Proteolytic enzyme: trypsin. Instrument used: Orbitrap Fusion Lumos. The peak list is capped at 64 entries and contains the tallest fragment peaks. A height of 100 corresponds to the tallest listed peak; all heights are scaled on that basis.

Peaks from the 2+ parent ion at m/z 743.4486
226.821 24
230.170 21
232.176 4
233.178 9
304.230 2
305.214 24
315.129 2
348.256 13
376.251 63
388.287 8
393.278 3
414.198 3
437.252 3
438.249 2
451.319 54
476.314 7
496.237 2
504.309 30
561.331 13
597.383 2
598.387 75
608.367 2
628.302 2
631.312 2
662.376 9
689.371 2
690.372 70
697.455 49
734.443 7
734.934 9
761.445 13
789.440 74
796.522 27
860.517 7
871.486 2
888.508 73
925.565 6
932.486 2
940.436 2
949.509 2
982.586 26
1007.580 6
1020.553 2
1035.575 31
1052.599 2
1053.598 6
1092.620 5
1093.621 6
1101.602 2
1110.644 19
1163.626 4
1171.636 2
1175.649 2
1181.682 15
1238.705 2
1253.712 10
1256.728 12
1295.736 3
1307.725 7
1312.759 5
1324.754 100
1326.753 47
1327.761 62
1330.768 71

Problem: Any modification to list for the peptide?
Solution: Yes, this peptide has a TMTpro tag on the N-terminus and a TMTpro tag on K8.

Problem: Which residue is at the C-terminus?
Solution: The residue is lysine (K).

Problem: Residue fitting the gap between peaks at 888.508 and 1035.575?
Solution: Observed difference: 147.067. Matching residue: phenylalanine (F). Residue mass: 147.068.

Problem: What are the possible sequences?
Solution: (tmtpro)-AQGEVVFK(tmtpro)
Posterior probability: 99%
Not ruled out: none in contention

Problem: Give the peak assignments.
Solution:
m/z 451.319: y(1) +K(tmtpro)
m/z 598.387: y(2) +F
m/z 697.455: y(3) +V
m/z 796.522: y(4) +V
m/z 925.565: y(5) +E
m/z 982.586: y(6) +G
m/z 1110.644: y(7) +Q
m/z 376.251: b(1) +(tmtpro)-A
m/z 504.309: b(2) +Q
m/z 561.331: b(3) +G
m/z 690.372: b(4) +E
m/z 789.440: b(5) +V
m/z 888.508: b(6) +V
m/z 1035.575: b(7) +F
m/z 1093.621: y(7)-NH3
m/z 871.486: b(6)-NH3
m/z 348.256: a(1)
m/z 476.314: a(2)
m/z 662.376: a(4)
m/z 761.445: a(5)
m/z 860.517: a(6)
m/z 1007.580: a(7)
m/z 734.443: p-H2O²⁺
m/z 734.934: p-NH3²⁺
m/z 315.129: internal QGE
m/z 414.198: internal QGEV
m/z 305.214: intact tag

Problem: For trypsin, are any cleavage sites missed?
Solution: No site was missed.